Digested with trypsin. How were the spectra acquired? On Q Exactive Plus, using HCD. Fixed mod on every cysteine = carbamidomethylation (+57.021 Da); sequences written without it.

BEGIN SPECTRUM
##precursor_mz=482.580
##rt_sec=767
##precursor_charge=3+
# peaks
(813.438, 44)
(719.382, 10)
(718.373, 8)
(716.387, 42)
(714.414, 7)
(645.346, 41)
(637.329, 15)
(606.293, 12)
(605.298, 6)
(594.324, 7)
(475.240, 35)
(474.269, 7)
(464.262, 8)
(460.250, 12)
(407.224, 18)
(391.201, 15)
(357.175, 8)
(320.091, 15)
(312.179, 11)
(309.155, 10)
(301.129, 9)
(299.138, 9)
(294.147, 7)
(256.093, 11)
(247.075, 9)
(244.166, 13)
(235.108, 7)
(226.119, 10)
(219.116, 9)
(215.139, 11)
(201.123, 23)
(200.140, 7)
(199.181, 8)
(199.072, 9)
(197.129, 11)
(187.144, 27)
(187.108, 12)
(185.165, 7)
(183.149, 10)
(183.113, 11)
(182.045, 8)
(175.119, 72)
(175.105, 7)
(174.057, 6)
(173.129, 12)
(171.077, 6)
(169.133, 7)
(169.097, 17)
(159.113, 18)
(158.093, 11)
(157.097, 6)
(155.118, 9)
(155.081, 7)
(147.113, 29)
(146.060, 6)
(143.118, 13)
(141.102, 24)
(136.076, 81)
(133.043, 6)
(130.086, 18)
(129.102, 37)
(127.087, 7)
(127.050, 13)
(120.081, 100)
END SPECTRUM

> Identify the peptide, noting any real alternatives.
GDM(+15.99)VTLPAGIYHR
Chance of being right: 99%

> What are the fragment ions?
* 136.076 = immonium Y
* 158.093 = y1-NH3
* 175.119 = y1
* 226.119 = int. PAG
* 256.093 = b3-CH4SO
* 312.179 = y2
* 320.091 = b3
* 407.224 = y7++
* 475.240 = y3
* 645.346 = y5
* 716.387 = y6
* 813.438 = y7

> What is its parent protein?
Acireductone dioxygenase (ADI1, Q9BV57), residues 122 to 134.

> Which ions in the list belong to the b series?
b3.

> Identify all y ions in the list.
y1, y2, y3, y5, y6 and y7.